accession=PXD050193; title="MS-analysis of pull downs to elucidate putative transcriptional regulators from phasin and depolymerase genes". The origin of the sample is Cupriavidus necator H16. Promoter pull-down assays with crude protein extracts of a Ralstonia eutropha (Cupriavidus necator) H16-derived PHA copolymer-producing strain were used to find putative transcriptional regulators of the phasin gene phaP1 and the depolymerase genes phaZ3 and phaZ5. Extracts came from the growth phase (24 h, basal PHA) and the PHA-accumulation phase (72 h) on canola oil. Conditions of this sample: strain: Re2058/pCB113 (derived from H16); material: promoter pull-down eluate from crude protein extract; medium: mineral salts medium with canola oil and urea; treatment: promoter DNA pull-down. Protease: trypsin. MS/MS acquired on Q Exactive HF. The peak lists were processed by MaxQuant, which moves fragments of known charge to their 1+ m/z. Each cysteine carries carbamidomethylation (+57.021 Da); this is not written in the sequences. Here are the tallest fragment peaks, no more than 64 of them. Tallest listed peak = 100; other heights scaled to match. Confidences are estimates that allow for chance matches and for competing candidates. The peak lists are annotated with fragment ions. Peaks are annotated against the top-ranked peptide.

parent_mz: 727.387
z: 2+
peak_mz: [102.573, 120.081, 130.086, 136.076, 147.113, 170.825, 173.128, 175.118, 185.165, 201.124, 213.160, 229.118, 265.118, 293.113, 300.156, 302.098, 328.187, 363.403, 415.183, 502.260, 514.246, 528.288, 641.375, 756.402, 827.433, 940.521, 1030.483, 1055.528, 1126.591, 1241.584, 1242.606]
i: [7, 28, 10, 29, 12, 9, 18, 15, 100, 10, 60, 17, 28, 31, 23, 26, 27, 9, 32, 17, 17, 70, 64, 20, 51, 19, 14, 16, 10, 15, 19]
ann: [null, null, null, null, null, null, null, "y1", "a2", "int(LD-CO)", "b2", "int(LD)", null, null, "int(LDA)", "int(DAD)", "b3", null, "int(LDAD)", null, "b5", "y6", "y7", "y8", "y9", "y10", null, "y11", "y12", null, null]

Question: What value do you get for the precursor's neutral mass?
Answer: 1452.759 Da, i.e. (m/z − 1.00728) × 2.

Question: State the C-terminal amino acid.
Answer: Arginine [R].

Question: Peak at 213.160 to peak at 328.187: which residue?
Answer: The observed gap, 115.027, agrees with the residue mass of aspartate (D), 115.027.

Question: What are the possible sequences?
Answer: VLDADLADLPGGAAR (99%)

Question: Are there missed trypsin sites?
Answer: Missed cleavages: none.